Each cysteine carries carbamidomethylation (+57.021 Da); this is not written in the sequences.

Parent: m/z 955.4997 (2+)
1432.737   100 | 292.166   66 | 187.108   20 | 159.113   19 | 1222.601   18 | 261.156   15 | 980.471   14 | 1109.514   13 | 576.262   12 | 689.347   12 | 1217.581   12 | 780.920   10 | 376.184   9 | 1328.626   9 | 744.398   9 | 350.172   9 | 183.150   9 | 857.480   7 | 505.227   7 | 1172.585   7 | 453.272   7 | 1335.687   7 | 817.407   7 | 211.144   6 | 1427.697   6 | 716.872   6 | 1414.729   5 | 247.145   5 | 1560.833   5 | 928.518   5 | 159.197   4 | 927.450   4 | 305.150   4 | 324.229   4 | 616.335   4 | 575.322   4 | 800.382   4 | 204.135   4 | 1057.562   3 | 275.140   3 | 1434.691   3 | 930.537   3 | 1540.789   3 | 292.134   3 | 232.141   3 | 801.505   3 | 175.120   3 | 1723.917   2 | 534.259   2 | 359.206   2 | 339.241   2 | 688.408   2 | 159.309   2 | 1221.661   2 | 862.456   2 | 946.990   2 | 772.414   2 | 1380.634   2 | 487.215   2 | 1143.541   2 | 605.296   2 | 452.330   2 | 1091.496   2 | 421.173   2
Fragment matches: y2 (204.135), y3 (261.156), y4 (376.184), y5 (505.227), y6 (576.262), y7 (689.347), y8 (817.407), y9 (980.471), y10 (1109.514), y11 (1222.601), y12 (1335.687), y13 (1432.737), y13++ (716.872), y14 (1560.833), y14++ (780.920), y15++ (862.456), b2 (187.108), b3 (350.172), b5 (575.322), b6 (688.408), b8 (930.537), b10 (1221.661), y5-H2O (487.215), y8-NH3 (800.382), y10-H2O (1091.496), y13-H2O (1414.729), y14-NH3++ (772.414), a2 (159.113), precursor-NH3++ (946.990), int. PI-CO (183.150), int. PI (211.144), int. YK (292.166), int. PIL (324.229), int. KPI (339.241), int. EYQ (421.173), int. PILE (453.272), int. LEYQ (534.259), int. PILEY (616.335), int. PILEYQ (744.398)
Candidate peptides:
#1 SVYKPILEYQLAEDGGK (secure, 99%)
Formula: C87H136N20O28
Theoretical neutral mass: 1908.9833 Da
Explained intensity: 81%
Cleavages seen: 14 of 16
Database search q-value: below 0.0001
Protein: Apolipophorin protein (I, G1UIS8)
Residues: 1097-1113
Protein's organism: Bombyx mori
Precursor neutral mass: 1908.985 Da

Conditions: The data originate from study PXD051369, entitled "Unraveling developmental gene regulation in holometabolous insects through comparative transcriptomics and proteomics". The sample comes from Bombyx mori. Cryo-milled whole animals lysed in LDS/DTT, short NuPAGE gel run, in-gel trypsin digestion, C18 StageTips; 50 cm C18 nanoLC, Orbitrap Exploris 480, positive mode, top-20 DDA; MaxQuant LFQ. Sample conditions: material: whole animal; time: pupa, day 3 post-pupation; stage: pupa. Cleavage enzyme: trypsin. Instrument and fragmentation method: Orbitrap Exploris 480, HCD.